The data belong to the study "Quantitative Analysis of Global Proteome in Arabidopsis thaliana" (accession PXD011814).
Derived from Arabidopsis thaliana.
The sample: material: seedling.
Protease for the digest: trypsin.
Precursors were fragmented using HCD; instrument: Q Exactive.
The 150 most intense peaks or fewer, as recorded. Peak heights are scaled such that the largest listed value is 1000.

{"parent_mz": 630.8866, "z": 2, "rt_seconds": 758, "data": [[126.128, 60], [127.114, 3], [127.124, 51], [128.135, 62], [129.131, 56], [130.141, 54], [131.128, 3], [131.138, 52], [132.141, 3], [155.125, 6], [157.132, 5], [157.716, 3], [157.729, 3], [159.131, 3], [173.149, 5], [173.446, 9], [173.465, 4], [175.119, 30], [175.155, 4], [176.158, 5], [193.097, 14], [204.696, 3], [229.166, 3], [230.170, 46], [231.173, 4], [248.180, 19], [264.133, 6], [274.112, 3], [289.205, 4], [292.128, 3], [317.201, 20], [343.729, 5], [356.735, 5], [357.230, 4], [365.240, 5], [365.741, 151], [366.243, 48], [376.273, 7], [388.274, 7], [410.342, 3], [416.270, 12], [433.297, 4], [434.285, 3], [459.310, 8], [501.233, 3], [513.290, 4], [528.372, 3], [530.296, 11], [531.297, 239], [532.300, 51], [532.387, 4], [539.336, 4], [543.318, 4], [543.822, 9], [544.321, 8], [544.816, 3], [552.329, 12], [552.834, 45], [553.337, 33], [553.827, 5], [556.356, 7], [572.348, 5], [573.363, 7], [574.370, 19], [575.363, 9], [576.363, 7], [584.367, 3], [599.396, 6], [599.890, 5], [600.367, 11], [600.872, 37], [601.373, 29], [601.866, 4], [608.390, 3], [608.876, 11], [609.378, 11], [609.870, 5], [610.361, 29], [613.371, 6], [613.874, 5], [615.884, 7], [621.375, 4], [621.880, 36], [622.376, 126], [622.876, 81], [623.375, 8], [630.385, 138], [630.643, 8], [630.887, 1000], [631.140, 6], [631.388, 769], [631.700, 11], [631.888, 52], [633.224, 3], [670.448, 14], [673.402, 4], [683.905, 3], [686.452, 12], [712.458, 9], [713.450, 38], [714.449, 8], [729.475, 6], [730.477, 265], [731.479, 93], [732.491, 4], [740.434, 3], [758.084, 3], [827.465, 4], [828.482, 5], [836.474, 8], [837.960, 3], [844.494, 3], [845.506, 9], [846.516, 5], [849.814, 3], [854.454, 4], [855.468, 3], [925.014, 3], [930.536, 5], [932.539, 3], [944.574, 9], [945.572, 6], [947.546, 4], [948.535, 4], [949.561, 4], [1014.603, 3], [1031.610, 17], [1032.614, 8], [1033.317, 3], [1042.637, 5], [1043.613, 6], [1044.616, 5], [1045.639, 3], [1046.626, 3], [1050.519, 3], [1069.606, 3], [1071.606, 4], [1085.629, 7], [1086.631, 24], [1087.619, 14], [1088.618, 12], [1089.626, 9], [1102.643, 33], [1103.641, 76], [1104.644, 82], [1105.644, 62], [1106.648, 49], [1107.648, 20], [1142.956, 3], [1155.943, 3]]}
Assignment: (+229.16)-SVDPTK(+229.16)R (confidence 85%)
Matched intensity: 74%
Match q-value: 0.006
Neutral mass: 1259.759 Da
Annotated peaks: 630.887 precursor^2, 631.388 precursor^2 iso1, 730.477 y4, 531.297 b3, 365.741 y4^2, 622.376 precursor-17^2, 731.479 y4 iso1, 622.876 precursor-17^2 iso1, 128.135 reporter ion, 126.128 reporter ion, 129.131 reporter ion, 130.141 reporter ion, 131.138 reporter ion, 631.888 precursor^2 iso2, 532.300 b3 iso1, 127.124 reporter ion, 366.243 y4^2 iso1, 230.170 cleaved tag, 713.450 y4-17, 621.880 precursor-18^2, 175.119 y1, 317.201 b1, 416.270 b2, 944.574 y6, 845.506 y5, 712.458 y4-18, 459.310 internal TK(+229.16), 714.449 y4-17 iso1, 623.375 precursor-17^2 iso2, 388.274 a2, 945.572 y6 iso1, 846.516 y5 iso1, 828.482 y5-17, 356.735 y4-18^2, 289.205 a1, 231.173 cleaved tag iso1, 357.230 y4-17^2, 513.290 b3-18, 132.141 reporter ion iso1